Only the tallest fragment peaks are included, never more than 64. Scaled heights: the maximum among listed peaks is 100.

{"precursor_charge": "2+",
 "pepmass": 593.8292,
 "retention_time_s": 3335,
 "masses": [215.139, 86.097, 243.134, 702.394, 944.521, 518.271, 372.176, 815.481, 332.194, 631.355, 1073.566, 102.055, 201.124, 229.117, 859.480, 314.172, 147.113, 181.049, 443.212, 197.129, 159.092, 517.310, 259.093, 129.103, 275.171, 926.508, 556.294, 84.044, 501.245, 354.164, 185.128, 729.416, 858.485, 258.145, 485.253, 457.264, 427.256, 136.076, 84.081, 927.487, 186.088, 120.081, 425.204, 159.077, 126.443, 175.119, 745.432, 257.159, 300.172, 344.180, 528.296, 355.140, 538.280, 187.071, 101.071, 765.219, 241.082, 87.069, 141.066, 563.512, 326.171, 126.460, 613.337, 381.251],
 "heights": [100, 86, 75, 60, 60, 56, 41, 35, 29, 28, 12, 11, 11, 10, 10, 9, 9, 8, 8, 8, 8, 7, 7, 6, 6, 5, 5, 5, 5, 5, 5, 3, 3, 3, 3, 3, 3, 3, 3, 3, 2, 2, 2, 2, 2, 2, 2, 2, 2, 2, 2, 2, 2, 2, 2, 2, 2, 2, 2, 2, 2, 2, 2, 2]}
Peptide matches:
1. LEEIAIWGQK: 0.99
Modified residues: none
Calculated monoisotopic mass: 1185.6394 Da
Cleavages seen: 9 of 9
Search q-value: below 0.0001
Protein match: Phenol 2-monooxygenase (SMACR_03046, A0A8S8ZU06)
Protein positions: 74-83
Order not fixed by the main ion series: none
Peak labels:
215.139 a2
86.097 immonium L/I
243.134 b2
702.394 y6
944.521 y8
518.271 y4
372.176 b3
815.481 y7
332.194 y3
631.355 y5
1073.566 y9
102.055 immonium E
314.172 int. EIA
147.113 y1
443.212 int. EEIA
159.092 immonium W
259.093 int. EE
129.103 y1-H2O
275.171 y2
926.508 y8-H2O
556.294 b5
84.044 immonium E-H2O
501.245 y4-NH3
354.164 b3-H2O
185.128 int. IA
258.145 y2-NH3
485.253 b4
457.264 a4
427.256 int. EIAI
84.081 immonium K-NH3
927.487 y8-NH3
186.088 int. GQ
257.159 y2-H2O
300.172 int. IW
344.180 a3
538.280 b5-H2O
101.071 immonium Q
241.082 int. EE-H2O

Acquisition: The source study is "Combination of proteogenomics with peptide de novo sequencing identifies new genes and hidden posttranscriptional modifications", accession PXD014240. Origin (species): Sordaria macrospora. Digest: trypsin.